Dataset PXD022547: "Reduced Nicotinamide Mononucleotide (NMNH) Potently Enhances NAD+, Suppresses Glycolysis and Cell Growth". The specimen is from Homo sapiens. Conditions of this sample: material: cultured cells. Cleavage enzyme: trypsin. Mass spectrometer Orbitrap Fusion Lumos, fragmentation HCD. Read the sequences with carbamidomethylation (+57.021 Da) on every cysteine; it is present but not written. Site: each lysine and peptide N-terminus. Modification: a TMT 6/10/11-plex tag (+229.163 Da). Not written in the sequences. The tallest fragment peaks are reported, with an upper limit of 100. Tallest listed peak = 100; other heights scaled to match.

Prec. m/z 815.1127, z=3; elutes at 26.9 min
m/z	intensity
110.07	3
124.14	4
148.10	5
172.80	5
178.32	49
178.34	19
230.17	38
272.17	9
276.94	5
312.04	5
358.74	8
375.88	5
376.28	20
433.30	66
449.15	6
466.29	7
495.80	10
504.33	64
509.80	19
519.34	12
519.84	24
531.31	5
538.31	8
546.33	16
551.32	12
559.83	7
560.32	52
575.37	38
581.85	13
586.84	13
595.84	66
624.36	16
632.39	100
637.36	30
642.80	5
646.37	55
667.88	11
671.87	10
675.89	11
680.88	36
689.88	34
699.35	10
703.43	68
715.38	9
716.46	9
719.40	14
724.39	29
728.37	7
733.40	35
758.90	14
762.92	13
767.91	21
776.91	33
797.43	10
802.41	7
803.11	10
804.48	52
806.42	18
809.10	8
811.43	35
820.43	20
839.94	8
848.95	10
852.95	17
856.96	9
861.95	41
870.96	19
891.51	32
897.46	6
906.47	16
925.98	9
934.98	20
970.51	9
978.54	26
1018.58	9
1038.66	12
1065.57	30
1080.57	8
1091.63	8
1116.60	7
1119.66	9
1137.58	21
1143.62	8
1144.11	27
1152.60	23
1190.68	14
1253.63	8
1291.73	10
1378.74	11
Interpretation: KEGTGSTATSSSSTAGAAGK
Est. probability: 99%
Alternative assignments: none
Mods: only the fixed ones; Elemental formula: C92[13C]12H178N25[15N]3O38; Calculated monoisotopic mass: 2442.3170 Da; Precursor error: -0.3 ppm; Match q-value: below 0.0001; Protein: Eukaryotic translation initiation factor 3 subunit H (EIF3H, O15372); Organism: Homo sapiens; Observed mass: 2442.316 Da; Order not fixed by the main ion series: K1-E2, G3-G5
Explained peaks: 632.39: y5; 703.43: y6; 433.30: y2; 595.84: b8^2; 504.33: y3; 646.37: b9^2; 804.48: y7; 560.32: b7^2; 861.95: b14-H2O^2; 230.17: intact tag; 575.37: y4; 680.88: b10-H2O^2; 733.40: b11^2; 811.43: b13-H2O^2; 689.88: b10^2; 776.91: b12^2; 891.51: y8; 1065.57: y10; 637.36: b9-H2O^2; 724.39: b11-H2O^2; 978.54: y9; 1152.60: y11; 767.91: b12-H2O^2; 934.98: b16^2; 376.28: y1; 820.43: b13^2; 509.80: b6^2; 870.96: b14^2; 906.47: b15^2; 1190.68: b8; 586.84: b8-H2O^2; 551.32: b7-H2O^2; 1378.74: b10; 1291.73: b9; 925.98: b16-H2O^2; 716.46: b2; 970.51: b17^2; 809.10: precursor-H2O^3; 358.74: b2^2; 466.29: b5^2